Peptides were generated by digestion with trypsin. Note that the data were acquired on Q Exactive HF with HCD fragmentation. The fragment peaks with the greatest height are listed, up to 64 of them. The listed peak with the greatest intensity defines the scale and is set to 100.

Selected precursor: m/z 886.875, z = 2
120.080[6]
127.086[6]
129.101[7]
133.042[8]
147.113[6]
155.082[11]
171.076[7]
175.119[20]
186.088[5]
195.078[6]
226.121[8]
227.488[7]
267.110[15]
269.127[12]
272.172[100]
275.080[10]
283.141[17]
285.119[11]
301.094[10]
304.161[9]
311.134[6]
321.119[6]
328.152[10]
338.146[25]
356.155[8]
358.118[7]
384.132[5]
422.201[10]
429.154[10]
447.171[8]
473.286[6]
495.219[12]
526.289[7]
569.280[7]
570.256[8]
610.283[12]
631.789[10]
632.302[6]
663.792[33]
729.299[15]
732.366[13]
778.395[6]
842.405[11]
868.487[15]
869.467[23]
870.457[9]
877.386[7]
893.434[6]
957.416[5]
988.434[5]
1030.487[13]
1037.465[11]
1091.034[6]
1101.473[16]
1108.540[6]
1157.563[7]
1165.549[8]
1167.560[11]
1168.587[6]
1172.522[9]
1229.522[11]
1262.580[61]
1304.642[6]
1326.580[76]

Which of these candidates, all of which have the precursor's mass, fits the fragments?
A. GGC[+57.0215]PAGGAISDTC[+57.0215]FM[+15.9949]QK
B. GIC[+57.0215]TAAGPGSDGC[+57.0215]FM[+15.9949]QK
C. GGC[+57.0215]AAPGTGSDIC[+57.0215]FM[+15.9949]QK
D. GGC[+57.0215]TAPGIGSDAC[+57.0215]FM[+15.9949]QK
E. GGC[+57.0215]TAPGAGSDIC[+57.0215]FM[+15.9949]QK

Choose E, GGC[+57.0215]TAPGAGSDIC[+57.0215]FM[+15.9949]QK. b and y ions that find a matching peak: 5 for A, 4 for B, 8 for C, 10 for D and 13 for E.

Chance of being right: 0.99
Ions assigned: 120.080 immonium F, 129.101 y(1)-H2O, 133.042 immonium C(cam), 147.113 y(1), 186.088 GAG internal, 226.121 APG internal, 275.080 b(3), 283.141 PGAG internal, 358.118 b(4)-H2O, 422.201 y(3), 429.154 b(5)-H2O, 447.171 b(5), 569.280 y(4), 663.792 y(12)^2+, 729.299 b(9), 778.395 y(6)-CH4SO, 842.405 y(6), 957.416 y(7), 1037.465 y(9)-CH4SO, 1101.473 y(9), 1172.522 y(10), 1229.522 y(11), 1262.580 y(12)-CH4SO, 1326.580 y(12)